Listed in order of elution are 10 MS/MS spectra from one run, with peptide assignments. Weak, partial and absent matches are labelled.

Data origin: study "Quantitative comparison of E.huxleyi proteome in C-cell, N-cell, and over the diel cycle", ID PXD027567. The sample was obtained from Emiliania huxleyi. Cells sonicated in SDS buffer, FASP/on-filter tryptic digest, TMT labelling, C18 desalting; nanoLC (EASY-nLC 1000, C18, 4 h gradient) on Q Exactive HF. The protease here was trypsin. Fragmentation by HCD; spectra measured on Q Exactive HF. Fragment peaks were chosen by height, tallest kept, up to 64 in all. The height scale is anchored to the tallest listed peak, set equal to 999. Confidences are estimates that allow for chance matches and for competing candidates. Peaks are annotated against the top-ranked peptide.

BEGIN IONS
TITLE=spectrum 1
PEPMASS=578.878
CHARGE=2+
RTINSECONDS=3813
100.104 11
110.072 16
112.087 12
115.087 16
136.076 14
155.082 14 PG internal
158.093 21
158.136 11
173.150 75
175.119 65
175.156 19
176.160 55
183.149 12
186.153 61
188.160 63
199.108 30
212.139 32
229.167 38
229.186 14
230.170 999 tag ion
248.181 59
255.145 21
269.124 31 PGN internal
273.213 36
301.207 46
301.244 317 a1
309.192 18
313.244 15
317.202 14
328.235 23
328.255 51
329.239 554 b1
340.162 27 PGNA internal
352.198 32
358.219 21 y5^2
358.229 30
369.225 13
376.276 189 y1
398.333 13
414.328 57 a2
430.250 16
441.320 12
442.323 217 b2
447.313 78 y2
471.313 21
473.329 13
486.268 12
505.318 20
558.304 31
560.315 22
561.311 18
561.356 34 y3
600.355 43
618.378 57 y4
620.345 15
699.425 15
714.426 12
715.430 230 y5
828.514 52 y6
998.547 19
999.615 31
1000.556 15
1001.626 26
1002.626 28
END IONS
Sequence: [+229.1629]-VLPGNAK[+229.1629]
Est. probability: 0.90
Also possible: none
Modified residues: a TMT 6/10/11-plex tag on the N-terminus and a TMT 6/10/11-plex tag on K7 | Backbone bonds with an ion: 6 of 6 | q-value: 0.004

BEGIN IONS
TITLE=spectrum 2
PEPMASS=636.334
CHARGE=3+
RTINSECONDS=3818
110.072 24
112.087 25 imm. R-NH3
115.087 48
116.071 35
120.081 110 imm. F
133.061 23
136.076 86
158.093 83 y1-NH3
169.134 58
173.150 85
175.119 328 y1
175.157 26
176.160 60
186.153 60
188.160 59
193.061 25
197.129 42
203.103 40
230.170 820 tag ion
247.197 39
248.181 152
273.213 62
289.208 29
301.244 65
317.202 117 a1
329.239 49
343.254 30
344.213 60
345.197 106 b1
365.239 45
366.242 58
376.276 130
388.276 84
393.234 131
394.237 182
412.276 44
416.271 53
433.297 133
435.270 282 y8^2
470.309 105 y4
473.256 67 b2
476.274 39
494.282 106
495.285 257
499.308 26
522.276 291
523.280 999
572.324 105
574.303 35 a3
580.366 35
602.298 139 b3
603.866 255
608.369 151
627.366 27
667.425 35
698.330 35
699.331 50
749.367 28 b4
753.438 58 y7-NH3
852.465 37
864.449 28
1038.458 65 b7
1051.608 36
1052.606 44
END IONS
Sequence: [+229.1629]-DQEFSSDVGSRPVVR
Est. probability: 0.90
Also possible: none
Modified residues: a TMT 6/10/11-plex tag on the N-terminus | Backbone bonds with an ion: 7 of 14 | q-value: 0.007

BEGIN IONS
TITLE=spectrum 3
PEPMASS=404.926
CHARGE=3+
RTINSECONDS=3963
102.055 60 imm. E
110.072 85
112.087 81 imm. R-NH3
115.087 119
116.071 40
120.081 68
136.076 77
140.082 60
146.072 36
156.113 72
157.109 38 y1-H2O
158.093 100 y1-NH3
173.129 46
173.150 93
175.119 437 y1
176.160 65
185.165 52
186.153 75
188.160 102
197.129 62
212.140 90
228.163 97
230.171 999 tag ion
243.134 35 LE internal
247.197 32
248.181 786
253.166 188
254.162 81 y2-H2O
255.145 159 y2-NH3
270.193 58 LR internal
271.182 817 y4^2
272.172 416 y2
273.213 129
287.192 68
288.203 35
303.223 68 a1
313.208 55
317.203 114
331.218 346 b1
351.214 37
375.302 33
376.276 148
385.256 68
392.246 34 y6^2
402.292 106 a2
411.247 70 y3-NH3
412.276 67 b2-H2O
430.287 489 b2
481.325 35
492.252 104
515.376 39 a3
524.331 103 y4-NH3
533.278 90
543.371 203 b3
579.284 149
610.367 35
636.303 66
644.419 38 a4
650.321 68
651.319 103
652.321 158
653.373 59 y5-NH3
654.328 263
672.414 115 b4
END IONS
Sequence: [+229.1629]-TVLELRPR
Est. probability: 0.95
Also possible: none
Modified residues: a TMT 6/10/11-plex tag on the N-terminus | Backbone bonds with an ion: 6 of 7 | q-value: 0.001

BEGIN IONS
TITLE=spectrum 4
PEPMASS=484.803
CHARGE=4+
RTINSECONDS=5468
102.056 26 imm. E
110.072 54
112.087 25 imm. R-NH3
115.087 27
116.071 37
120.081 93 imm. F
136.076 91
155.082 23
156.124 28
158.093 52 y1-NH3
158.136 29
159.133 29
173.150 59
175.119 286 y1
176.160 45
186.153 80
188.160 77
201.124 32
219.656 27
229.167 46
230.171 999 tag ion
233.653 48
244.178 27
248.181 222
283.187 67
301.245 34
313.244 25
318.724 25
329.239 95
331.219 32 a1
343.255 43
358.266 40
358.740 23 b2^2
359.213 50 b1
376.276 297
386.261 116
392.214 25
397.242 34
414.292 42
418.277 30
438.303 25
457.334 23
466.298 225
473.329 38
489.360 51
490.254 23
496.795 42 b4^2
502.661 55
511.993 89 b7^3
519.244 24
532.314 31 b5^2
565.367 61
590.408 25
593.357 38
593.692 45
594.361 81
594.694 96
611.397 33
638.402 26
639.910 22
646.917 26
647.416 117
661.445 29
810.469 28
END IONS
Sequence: [+229.1629]-EK[+229.1629]FEALK[+229.1629]VER
Est. probability: 0.75
Also possible: none

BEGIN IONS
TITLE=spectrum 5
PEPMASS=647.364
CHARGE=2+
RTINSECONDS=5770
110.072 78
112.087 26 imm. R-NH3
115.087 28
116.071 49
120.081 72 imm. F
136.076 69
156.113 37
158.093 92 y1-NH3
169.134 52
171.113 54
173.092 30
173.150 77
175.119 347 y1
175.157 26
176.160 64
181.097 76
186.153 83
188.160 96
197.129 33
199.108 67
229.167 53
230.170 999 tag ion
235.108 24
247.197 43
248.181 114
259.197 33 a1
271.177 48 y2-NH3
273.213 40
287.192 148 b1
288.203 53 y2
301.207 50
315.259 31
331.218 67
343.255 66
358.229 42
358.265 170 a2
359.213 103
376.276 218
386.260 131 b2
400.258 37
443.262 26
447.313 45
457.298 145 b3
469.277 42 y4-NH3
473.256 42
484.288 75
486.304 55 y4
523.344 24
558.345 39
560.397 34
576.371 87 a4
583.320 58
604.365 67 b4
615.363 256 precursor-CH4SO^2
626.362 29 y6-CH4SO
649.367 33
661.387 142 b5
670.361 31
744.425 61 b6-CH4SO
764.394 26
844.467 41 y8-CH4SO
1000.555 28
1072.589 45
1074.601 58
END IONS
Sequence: [+229.1629]-GVAFGM[+15.9949]PTIR
Est. probability: 0.95
Also possible: none
Modified residues: a TMT 6/10/11-plex tag on the N-terminus and oxidation on M6 | Backbone bonds with an ion: 8 of 9 | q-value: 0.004

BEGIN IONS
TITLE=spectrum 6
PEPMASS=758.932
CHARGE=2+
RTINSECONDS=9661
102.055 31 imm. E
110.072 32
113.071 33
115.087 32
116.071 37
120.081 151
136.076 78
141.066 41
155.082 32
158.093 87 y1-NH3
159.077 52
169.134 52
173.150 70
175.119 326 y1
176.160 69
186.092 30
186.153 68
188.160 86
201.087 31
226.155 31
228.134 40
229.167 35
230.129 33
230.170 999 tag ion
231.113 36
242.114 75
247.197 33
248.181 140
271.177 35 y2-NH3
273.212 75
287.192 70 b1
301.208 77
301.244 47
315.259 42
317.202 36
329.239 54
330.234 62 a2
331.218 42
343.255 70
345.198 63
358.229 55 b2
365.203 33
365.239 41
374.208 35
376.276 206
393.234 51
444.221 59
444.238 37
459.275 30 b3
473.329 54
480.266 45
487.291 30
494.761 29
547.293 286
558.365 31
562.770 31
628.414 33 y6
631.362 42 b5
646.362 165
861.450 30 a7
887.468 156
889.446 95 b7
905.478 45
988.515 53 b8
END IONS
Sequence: [+229.1629]-GATTAEEVVAALR
Est. probability: 0.90
Also possible: none
Modified residues: a TMT 6/10/11-plex tag on the N-terminus | Backbone bonds with an ion: 7 of 12 | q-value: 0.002

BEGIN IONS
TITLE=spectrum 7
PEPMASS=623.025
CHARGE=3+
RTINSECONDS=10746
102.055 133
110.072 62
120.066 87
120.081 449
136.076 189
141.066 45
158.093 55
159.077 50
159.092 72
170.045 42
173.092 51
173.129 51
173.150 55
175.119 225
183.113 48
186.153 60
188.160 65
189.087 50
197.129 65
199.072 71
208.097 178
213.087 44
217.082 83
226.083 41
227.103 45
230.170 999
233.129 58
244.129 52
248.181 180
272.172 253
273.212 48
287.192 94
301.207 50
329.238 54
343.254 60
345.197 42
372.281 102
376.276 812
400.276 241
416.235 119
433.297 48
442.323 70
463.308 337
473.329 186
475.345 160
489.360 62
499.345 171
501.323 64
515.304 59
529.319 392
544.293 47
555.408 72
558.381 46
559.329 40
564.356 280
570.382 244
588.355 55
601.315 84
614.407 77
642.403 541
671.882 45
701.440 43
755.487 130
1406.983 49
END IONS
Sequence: no reliable match

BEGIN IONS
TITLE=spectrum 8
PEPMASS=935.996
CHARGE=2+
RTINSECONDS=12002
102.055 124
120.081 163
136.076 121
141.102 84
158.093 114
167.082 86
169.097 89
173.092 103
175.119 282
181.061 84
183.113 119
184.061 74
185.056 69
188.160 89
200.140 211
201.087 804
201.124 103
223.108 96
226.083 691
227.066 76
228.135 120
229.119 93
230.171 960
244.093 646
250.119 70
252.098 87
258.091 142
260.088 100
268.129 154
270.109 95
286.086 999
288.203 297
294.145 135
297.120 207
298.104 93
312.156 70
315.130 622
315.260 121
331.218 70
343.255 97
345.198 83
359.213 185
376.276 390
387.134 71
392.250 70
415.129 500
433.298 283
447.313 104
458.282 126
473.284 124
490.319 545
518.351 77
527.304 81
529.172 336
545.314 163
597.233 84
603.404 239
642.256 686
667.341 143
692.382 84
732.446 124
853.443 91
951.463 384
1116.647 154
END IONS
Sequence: no peptide assigned

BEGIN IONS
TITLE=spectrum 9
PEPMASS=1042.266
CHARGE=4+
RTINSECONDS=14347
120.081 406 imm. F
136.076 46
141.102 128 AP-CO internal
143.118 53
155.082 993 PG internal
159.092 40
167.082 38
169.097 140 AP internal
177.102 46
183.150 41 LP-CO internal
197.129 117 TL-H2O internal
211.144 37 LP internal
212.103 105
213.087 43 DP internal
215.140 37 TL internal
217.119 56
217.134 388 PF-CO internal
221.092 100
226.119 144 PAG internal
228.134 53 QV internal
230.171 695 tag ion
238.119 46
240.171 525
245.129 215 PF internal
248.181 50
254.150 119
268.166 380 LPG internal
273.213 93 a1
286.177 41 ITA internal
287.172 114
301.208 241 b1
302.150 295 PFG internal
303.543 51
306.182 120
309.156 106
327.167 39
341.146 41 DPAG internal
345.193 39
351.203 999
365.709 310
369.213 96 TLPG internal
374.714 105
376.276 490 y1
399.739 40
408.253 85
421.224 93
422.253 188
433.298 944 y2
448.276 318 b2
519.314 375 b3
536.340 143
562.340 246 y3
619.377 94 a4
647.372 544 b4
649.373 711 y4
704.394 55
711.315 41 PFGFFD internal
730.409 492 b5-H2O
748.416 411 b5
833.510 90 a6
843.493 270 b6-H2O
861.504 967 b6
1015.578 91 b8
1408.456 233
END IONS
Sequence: [+229.1629]-AFAQTLPGITAPFGFFDPAGFC[+57.0215]SSDGASNEQVSEGK[+229.1629]
Est. probability: 0.90
Also possible: none
Modified residues: a TMT 6/10/11-plex tag on the N-terminus, carbamidomethylation on C22 and a TMT 6/10/11-plex tag on K36 | Backbone bonds with an ion: 11 of 35 | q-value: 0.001

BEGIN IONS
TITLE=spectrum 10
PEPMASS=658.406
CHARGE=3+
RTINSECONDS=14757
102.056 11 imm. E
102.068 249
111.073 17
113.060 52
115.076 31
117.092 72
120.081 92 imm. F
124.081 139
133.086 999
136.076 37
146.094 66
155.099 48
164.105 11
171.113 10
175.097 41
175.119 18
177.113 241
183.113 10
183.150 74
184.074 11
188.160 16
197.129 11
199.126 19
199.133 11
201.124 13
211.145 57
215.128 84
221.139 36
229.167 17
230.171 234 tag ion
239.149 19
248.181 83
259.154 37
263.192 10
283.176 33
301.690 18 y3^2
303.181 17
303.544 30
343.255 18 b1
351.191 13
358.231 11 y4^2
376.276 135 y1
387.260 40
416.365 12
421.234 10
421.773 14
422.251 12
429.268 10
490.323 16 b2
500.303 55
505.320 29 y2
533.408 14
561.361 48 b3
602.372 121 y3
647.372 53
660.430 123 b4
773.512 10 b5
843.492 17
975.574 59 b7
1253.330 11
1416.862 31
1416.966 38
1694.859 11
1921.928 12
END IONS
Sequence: [+229.1629]-LFAVLSDLAVLPEK[+229.1629]
Est. probability: 0.95
Also possible: none
Modified residues: a TMT 6/10/11-plex tag on the N-terminus and a TMT 6/10/11-plex tag on K14 | Backbone bonds with an ion: 10 of 13 | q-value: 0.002